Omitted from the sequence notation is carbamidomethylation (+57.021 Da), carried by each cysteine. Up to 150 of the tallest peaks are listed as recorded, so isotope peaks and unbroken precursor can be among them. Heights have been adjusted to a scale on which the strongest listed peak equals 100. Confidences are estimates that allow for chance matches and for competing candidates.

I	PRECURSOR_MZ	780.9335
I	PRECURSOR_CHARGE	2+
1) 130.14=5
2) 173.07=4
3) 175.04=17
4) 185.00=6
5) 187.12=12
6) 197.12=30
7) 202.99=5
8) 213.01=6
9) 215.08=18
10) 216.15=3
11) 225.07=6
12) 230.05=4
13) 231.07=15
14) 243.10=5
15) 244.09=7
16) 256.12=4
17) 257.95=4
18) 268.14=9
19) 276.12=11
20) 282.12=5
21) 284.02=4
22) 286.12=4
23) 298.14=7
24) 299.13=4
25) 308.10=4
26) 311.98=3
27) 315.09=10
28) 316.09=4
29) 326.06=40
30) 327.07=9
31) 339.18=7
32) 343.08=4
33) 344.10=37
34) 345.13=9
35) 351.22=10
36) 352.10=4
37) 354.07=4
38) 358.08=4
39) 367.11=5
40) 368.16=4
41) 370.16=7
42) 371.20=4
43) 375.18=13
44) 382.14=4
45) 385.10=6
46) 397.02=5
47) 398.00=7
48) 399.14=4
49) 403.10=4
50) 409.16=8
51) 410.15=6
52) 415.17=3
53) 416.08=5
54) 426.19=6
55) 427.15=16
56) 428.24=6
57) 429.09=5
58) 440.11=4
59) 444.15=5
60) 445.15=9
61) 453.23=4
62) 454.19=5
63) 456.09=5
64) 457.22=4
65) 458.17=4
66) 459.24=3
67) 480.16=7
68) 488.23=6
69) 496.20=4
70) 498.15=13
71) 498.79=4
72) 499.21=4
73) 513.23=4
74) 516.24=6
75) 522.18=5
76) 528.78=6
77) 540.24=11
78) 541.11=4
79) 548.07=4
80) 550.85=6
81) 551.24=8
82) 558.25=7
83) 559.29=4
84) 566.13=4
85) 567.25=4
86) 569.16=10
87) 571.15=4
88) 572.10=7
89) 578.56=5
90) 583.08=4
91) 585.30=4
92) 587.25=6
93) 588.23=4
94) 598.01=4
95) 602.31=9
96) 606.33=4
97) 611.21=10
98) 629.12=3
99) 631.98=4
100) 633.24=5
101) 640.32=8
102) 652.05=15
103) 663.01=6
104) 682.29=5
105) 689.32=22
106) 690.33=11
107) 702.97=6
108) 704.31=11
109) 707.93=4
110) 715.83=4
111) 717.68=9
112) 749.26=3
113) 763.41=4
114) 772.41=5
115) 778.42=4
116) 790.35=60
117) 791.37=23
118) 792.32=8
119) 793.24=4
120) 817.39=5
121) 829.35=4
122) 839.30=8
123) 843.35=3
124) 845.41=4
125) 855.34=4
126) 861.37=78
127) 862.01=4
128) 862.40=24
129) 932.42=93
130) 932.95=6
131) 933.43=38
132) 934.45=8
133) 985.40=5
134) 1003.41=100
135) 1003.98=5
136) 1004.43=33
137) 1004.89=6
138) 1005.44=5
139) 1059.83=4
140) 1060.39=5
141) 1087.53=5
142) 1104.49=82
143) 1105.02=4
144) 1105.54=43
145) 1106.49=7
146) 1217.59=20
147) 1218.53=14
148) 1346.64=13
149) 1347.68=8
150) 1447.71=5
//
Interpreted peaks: 175.04 y(1)+, 187.12 a(2)+, 197.12 b(2)-H2O+, 215.08 b(2)+, 276.12 y(2)+, 326.06 b(3)-H2O+, 344.10 b(3)+, 358.08 y(3)-NH3+, 375.18 y(3)+, 488.23 y(4)+, 540.24 b(5)-H2O+, 541.11 b(5)-H2O+ 13C, 558.25 b(5)+, 602.31 y(5)+, 611.21 b(6)-H2O+, 682.29 b(7)-H2O+, 689.32 y(6)+, 690.33 y(6)+ 13C, 790.35 y(7)+, 791.37 y(7)+ 13C, 843.35 y(8)-H2O+, 861.37 y(8)+, 932.42 y(9)+, 1003.41 y(10)+, 1087.53 y(11)-NH3+, 1104.49 y(11)+, 1217.59 y(12)+, 1218.53 y(12)+ 13C, 1346.64 y(13)+, 1347.68 y(13)+ 13C, 1447.71 y(14)+
Possible peptides:
1) ITELTAAATSNLVTR | secure, 99%
Chemical formula: C66H117N19O24 | Share of listed intensity explained: 49% | Bond coverage: 14 of 14 | Organism: Trichodesmium erythraeum | Residues the ladder does not order: none

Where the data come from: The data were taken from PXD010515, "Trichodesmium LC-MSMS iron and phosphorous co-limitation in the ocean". Species of origin: Trichodesmium erythraeum IMS101. Recorded for this sample: strain: IMS101. The peptides come from proteins digested with trypsin. Spectra from Orbitrap Fusion. Fragment masses are of low resolution, good to about 0.5 m/z.